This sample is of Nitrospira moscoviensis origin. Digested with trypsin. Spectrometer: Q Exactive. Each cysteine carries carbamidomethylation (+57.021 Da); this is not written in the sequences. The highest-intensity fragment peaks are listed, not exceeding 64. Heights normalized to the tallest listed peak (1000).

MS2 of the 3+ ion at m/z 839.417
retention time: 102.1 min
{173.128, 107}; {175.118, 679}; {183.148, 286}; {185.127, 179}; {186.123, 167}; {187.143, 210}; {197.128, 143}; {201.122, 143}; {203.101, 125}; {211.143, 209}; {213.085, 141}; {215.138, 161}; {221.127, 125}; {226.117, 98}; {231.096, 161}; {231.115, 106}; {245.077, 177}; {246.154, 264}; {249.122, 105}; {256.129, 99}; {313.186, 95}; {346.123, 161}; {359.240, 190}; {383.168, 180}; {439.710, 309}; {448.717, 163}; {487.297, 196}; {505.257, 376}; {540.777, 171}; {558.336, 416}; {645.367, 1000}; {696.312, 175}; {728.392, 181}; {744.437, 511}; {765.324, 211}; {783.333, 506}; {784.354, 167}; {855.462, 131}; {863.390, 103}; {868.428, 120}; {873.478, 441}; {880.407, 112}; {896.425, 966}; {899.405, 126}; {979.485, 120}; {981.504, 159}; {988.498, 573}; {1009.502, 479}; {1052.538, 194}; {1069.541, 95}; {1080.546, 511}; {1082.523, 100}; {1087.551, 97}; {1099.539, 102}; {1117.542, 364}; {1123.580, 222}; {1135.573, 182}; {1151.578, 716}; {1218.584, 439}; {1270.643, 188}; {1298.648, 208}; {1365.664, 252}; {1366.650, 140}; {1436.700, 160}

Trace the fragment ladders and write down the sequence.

The uncharged mass of the precursor at m/z 839.417 (3+) is 2515.229 Da.

y ions, from the C-terminus, starting at water plus a proton (19.018):
y1 175.118: +156.100 = R
y2 246.154: +71.036 = A
y3 359.240: +113.086 = L/I
y4 487.297: +128.057 = Q
y5 558.336: +71.039 = A
y6 645.367: +87.031 = S
y7 744.437: +99.070 = V
y8 873.478: +129.041 = E
y9 988.498: +115.020 = D
y10 1117.542: +129.044 = E
y11 1218.584: +101.042 = T
y12 1365.664: +147.080 = F
y13 1436.700: +71.036 = A
MH+ - last y ion: 1079.54 = an unassigned stretch

b ions, from the N-terminus, starting at a proton (1.007):
b? 696.312: +695.305 = an unassigned stretch
b? 783.333: +87.021 = S
b? 896.425: +113.092 = L/I
b? 1009.502: +113.077 = L/I
b? 1080.546: +71.044 = A
b? 1151.578: +71.032 = A
b? 1298.648: +147.070 = F

Combined: <695.305>SLLAAFTEDEVSAQLAR. These steps give only the mass of each gap. L = Leu or Ile.

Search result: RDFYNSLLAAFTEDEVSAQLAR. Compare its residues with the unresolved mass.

- RDFYN: calculated 695.303, observed 695.305
The whole peptide comes to 2515.234 Da, against 2515.229 measured.

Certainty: confident, 99%
Peak assignments: y6 645.37, b7 896.43, b10 1151.58, y1 175.12, y9 988.50, b9 1080.55, y7 744.44, b6 783.33, b8 1009.50, y8 873.48, y11 1218.58, y5 558.34, b8++ 505.26, y10 1117.54, b7-H2O++ 439.71, y2 246.15, y12 1365.66, a10 1123.58, b6-H2O 765.32, b11 1298.65, y4 487.30, y3 359.24, b6-H2O++ 383.17, internal-LA 185.13, internal-ED 245.08, b5 696.31, b9++ 540.78, b7++ 448.72, internal-TE 231.10, internal-TED 346.12, y13 1436.70, internal-SL 201.12, internal-TE-H2O 213.09, y8-H2O 855.46, internal-FT-CO 221.13, internal-TE-CO 203.10, a7 868.43, internal-SL-CO 173.13, internal-FT 249.12, y10-H2O 1099.54, internal-AQL 313.19